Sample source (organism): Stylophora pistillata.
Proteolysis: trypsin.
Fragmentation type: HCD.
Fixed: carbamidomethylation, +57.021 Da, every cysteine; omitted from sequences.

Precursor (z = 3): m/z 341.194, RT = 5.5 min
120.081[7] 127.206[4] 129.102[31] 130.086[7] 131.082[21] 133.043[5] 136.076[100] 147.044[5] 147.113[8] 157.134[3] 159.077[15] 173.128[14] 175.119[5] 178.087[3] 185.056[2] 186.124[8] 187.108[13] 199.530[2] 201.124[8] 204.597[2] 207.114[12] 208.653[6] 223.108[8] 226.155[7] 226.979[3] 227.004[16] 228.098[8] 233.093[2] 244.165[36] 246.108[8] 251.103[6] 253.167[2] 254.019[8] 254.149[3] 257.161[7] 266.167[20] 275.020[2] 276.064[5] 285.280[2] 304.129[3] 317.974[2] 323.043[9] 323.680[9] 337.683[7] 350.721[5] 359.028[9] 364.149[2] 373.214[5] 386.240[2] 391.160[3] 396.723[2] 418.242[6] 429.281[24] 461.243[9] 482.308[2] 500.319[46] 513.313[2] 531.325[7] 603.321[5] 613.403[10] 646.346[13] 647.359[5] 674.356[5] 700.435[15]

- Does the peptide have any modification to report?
  No, nothing to report.

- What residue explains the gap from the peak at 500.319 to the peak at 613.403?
  Subtraction gives 113.084, which matches the residue mass of leucine or isoleucine (L/I) (113.084).

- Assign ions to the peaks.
  147.113 -> y1, 244.165 -> y2, 429.281 -> y4, 500.319 -> y5, 613.403 -> y6, 700.435 -> y7, 350.721 -> y7++, 386.240 -> y8++, 251.103 -> b2, 129.102 -> y1-H2O, 130.086 -> y1-NH3, 226.155 -> y2-H2O, 233.093 -> b2-H2O, 304.129 -> b3-H2O, 391.160 -> b4-H2O, 223.108 -> a2, 131.082 -> internal SA-CO, 159.077 -> internal SA, 173.128 -> internal SL-CO, 186.124 -> internal GK, 201.124 -> internal SL, 228.098 -> internal SAS-H2O, 246.108 -> internal SAS, 257.161 -> internal AGK, 136.076 -> immonium Y

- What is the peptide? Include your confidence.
  #1 YSASLAGKPK (99%)

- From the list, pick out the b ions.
  b2.

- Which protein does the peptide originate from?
  Caspase 3-like protein (G8XQY3), residues 260 to 269 (not unique: other genes encoding it, 1).